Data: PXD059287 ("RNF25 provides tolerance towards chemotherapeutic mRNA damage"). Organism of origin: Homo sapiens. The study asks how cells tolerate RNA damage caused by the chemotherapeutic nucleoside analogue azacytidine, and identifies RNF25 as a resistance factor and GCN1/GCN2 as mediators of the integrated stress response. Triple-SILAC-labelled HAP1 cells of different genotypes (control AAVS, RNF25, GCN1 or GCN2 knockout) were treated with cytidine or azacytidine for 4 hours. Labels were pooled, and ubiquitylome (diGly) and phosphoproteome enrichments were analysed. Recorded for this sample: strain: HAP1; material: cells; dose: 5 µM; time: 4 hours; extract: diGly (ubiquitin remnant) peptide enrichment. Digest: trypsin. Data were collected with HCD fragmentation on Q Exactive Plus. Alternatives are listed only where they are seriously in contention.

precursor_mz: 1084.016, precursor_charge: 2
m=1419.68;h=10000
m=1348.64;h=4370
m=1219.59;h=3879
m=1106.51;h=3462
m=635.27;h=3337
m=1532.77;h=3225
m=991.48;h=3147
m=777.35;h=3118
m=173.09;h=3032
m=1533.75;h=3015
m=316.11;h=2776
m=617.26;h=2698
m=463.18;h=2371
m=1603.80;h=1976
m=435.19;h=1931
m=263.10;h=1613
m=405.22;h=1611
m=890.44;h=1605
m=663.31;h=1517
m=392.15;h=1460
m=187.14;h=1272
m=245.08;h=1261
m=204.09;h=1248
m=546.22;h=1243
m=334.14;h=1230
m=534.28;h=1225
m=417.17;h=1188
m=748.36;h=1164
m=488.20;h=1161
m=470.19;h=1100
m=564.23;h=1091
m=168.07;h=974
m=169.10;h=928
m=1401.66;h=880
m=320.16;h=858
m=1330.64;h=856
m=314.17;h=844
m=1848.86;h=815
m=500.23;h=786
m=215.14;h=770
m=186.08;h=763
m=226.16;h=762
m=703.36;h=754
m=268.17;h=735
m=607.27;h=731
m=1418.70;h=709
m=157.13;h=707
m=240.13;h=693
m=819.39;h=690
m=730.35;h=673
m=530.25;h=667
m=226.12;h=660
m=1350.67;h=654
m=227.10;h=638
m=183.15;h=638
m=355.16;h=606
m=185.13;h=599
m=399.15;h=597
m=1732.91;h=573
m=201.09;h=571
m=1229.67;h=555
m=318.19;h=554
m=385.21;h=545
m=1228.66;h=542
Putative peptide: TAFDEAIAELDTLNEESYK(+8)
Conf.: 99%
Modifications: a heavy SILAC label on K19 | Molecular formula: C88[13C]6H143N19[15N]2O37 | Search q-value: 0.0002 | Protein match: 14-3-3 protein beta/alpha (YWHAB, P31946) | Organism: Homo sapiens | Precursor neutral mass: 2166.017 Da | Order not fixed by the main ion series: T1-A2, Y18-K19
Marked peaks: 157.13 -> int AI-CO, 173.09 -> b2, 185.13 -> int AI, 187.14 -> int TL-CO, 201.09 -> int EA, 215.14 -> int TL, 245.08 -> int DE, 263.10 -> int FD, 314.17 -> int EAI, 316.11 -> int DEA, 318.19 -> y2, 320.16 -> b3, 334.14 -> int AFD, 385.21 -> int EAIA, 392.15 -> int FDE, 405.22 -> y3, 417.17 -> b4-H2O, 435.19 -> b4, 463.18 -> int AFDE, 546.22 -> b5-H2O, 564.23 -> b5, 607.27 -> a6, 617.26 -> b6-H2O, 635.27 -> b6, 663.31 -> y5, 730.35 -> b7-H2O, 748.36 -> b7, 777.35 -> y6, 819.39 -> b8, 890.44 -> y7, 991.48 -> y8, 1106.51 -> y9, 1219.59 -> y10, 1330.64 -> y11-H2O, 1348.64 -> y11, 1401.66 -> y12-H2O, 1419.68 -> y12, 1532.77 -> y13, 1603.80 -> y14